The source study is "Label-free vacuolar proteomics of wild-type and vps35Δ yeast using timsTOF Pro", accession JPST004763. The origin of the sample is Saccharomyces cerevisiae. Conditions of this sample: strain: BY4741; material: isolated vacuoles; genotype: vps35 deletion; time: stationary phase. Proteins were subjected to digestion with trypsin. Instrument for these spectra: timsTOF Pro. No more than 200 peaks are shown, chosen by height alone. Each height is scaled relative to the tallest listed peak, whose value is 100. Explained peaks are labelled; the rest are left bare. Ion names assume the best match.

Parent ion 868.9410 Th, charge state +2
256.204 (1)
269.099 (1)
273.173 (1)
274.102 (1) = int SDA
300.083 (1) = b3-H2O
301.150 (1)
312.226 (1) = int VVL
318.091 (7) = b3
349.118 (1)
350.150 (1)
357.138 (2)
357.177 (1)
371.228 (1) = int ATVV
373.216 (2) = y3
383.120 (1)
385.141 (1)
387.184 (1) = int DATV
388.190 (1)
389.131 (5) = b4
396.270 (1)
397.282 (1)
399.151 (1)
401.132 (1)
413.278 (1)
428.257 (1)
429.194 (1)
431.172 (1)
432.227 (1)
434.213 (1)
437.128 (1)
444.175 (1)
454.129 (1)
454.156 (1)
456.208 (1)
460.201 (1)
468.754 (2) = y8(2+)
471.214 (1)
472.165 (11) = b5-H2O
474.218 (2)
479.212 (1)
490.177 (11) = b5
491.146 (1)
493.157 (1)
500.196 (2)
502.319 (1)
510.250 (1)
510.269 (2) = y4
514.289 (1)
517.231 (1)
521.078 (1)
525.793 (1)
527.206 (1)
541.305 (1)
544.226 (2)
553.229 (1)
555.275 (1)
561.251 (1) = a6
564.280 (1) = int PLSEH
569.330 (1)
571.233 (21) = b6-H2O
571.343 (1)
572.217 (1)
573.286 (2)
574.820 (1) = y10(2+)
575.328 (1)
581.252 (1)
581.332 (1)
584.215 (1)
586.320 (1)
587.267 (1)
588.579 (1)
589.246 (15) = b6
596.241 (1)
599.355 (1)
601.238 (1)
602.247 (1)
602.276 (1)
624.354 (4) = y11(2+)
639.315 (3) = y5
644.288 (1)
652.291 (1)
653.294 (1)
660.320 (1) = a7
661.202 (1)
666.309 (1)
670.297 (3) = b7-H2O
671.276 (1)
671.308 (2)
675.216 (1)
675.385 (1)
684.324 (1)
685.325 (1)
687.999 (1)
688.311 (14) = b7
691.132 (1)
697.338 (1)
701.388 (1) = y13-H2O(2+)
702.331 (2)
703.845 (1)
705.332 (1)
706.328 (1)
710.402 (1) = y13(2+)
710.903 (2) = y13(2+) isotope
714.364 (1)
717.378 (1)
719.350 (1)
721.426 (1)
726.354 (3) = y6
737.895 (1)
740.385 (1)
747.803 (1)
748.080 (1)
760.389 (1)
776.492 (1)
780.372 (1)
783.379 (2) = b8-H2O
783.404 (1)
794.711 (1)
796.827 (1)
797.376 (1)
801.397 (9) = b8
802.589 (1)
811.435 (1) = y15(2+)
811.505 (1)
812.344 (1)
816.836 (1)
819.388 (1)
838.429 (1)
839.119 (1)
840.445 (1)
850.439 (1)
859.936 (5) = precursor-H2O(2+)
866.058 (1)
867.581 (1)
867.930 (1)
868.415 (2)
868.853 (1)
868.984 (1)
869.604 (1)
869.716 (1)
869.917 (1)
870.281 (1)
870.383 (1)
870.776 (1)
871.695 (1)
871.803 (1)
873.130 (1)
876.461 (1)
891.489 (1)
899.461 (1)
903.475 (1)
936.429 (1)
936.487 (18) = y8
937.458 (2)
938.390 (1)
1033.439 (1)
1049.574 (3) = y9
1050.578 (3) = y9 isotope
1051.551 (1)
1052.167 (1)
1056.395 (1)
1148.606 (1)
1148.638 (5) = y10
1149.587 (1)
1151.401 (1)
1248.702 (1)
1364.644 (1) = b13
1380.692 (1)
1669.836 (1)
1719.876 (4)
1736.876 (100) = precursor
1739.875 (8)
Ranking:
- DSDATVVLPLSEHTPR (99%)
Mods: none | Calculated mass: 1735.8741 Da | Precursor error: -3.8 ppm | Share of listed intensity explained: 73% | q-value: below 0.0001 | Protein match: Putative metabolite transport protein YDL199C (YDL199C, Q12407) | Protein positions: 73-88 | Species: Saccharomyces cerevisiae | Order not shown by the fragments: S2-D3, P9-L10, T14-R16